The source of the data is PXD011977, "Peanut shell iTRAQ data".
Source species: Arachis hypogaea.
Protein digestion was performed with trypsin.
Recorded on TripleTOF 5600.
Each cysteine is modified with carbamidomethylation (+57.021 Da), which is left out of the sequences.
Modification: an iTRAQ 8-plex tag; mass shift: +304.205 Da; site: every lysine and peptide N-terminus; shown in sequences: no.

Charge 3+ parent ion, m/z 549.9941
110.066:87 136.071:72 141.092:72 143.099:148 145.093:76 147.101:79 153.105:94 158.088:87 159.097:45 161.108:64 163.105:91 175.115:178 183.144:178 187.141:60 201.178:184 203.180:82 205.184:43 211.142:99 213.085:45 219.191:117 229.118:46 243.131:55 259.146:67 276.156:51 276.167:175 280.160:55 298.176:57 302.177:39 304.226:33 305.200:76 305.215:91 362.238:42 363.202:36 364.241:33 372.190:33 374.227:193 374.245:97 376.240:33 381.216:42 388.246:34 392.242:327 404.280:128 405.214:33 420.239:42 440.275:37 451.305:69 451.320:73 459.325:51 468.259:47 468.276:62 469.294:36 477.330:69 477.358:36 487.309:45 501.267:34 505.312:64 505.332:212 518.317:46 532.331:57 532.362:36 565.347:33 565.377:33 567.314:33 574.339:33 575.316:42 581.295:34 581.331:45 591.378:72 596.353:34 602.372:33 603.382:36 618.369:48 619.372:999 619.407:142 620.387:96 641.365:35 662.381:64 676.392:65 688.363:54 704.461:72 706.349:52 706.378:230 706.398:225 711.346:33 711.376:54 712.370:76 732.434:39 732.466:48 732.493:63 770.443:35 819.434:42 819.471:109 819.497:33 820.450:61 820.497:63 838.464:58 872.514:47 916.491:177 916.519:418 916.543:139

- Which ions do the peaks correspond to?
  276.17 [y2 +TR] | 405.21 [y3 +E] | 706.38 [y6 +STL] | 819.47 [y7 +L] | 916.52 [y8 +P] | 392.24 [b1 +S] | 505.33 [b2 +L] | 619.37 [b3 +N] | 732.47 [b4 +I] | 259.15 [y2-NH3] | 501.27 [y4-NH3] | 688.36 [y6-H2O] | 487.31 [b2-H2O] | 477.33 [a2] | 591.38 [a3] | 704.46 [a4] | 298.18 [internal PLS] | 305.22 [whole tag]

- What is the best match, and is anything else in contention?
  SLNIPLSTLETR (confidence 99%)

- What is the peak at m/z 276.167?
  m/z 276.167, ion y2, the last 2 residues (TR), charge 1+.

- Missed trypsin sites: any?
  No missed sites.

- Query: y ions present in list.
  y2, y3, y6, y7 and y8.